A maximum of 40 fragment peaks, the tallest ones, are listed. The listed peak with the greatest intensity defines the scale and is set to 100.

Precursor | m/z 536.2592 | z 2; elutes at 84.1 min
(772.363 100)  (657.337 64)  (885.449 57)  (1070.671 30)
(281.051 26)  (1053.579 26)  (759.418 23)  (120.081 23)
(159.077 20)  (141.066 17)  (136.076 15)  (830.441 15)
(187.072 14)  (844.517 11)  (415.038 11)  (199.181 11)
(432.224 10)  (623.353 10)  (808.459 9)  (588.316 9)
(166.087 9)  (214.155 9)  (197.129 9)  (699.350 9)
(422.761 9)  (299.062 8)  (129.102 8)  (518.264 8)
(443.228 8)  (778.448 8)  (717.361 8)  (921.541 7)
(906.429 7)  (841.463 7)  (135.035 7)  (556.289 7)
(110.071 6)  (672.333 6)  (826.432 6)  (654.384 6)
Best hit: GEIDTRFSF
Confidence in the match: 0.99
Intensity explained: 48%
Bond coverage: 6 of 8
Protein: Geranylgeranyl transferase type-2 subunit beta (RABGGTB, P53611)
Observed mass: 1070.504 Da
Order not shown by the fragments: G1-E2, F7-S8
Fragment ions: 120.081: imm. F | 159.077: a2 | 166.087: y1 | 187.072: b2 | 443.228: y7++ | 556.289: y4 | 657.337: y5 | 672.333: b6 | 772.363: y6 | 885.449: y7 | 906.429: b8

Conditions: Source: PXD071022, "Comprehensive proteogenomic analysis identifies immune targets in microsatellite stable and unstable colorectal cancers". The sample originates from Homo sapiens. Sample details: material: primary tumor tissue (colon); clinical group: colorectal adenocarcinoma; extract: HLA class I peptides (W6/32 immunoprecipitation). A protease was not used on the sample before the peptides were measured. MS used: Orbitrap Ascend.